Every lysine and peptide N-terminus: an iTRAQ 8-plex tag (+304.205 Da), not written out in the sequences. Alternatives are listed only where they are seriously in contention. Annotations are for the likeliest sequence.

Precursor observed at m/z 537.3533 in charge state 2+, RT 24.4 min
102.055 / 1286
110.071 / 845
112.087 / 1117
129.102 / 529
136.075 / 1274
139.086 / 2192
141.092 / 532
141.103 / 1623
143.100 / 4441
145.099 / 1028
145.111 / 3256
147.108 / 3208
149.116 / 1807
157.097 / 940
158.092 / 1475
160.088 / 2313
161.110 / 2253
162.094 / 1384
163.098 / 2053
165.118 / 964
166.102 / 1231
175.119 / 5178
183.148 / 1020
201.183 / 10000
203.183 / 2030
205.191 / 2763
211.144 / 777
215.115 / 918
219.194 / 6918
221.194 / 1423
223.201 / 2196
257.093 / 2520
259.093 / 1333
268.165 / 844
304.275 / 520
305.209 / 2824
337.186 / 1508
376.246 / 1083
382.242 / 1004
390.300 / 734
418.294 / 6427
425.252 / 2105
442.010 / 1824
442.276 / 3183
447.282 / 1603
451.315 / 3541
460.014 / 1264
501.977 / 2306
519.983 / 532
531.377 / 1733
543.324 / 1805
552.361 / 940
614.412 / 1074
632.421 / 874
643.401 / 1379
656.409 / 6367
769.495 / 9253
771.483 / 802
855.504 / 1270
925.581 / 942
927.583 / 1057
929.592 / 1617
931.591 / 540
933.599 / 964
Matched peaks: 112.087 immonium R-NH3 | 158.092 y1-NH3 | 175.119 y1 | 215.115 y2-NH3 | 268.165 int PLG | 305.209 tag ion | 390.300 a1 | 418.294 b1 | 425.252 y4-NH3 | 442.276 y4 | 531.377 b2 | 543.324 y5 | 614.412 b3-H2O | 632.421 b3 | 656.409 y6
Candidate: ILTPLGR - good
Molecular formula: C42[13C]7H88N13[15N]O12
Theoretical neutral mass: 1072.6911 Da
Error: +0.8 ppm
Explained intensity: 27%
Bonds covered: 4 of 6
Stretches of unproven order: P4-G6

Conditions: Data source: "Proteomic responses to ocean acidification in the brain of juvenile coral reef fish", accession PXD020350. The analysed material came from Acanthochromis polyacanthus. Digestion enzyme: trypsin. Note that the instrument was Q Exactive HF.